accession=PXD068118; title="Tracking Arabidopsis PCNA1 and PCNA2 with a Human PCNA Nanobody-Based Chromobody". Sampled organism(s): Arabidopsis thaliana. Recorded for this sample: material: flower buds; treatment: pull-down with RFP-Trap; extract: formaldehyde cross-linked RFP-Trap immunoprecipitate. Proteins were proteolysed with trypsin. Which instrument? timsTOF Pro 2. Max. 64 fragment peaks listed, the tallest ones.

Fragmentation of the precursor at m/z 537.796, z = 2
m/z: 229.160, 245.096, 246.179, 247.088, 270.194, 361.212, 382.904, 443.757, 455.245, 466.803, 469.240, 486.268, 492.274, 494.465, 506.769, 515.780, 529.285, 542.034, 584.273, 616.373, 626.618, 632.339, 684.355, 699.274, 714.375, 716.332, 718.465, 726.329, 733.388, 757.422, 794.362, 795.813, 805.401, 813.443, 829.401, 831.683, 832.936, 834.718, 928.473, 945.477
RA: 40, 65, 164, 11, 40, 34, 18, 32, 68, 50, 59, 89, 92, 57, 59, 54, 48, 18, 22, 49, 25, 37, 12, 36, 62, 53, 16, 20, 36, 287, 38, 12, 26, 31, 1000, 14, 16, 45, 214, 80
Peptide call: LRSEIDN[+0.9840]VK (95%)
Elemental formula: C45H79N13O17
Monoisotopic mass: 1073.5717 Da
Protein: Keratin, type II cytoskeletal 1 (KRT1, P04264)
Residues: 408-416
Order not fixed by the main ion series: L1-R2, S3-E4, I5-D6
Annotated peaks:
y2 246.179
y3 361.212
y7 805.401
b2 270.194
b4 486.268
b6 714.375
b7 829.401
b8 928.473
b4-NH3 469.240
precursor-NH3^2+ 529.285